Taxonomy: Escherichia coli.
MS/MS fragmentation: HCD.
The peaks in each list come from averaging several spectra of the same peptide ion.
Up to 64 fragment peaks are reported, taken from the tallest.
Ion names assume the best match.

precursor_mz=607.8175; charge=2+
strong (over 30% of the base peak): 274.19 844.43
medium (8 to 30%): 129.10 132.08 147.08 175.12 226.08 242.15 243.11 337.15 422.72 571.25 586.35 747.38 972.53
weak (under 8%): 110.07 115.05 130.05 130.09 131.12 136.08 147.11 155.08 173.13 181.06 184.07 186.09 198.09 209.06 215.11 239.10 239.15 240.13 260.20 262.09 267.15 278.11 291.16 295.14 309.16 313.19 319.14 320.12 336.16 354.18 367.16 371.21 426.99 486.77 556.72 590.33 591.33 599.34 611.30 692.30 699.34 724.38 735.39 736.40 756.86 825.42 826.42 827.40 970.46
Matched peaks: 175.12 y1; 274.19 y2; 747.38 y6; 844.43 y7; 422.72 y7++; 972.53 y8; 486.77 y8++; 243.11 b2; 371.21 b3; 826.42 b7; 827.40 y7-NH3; 226.08 b2-NH3; 354.18 b3-NH3; 215.11 a2; 571.25 internal PPFND
Shortlist:
#1 NQKPPFNDVR - 99%
Monoisotopic mass: 1213.6204 Da | Cleavages seen: 6 of 9 | Source protein: Periplasmic oligopeptide-binding protein OppA (oppA, P23843) | Location: 305-314 | Taxon: Escherichia coli | Residues the ladder does not order: N1-Q2, P5-N7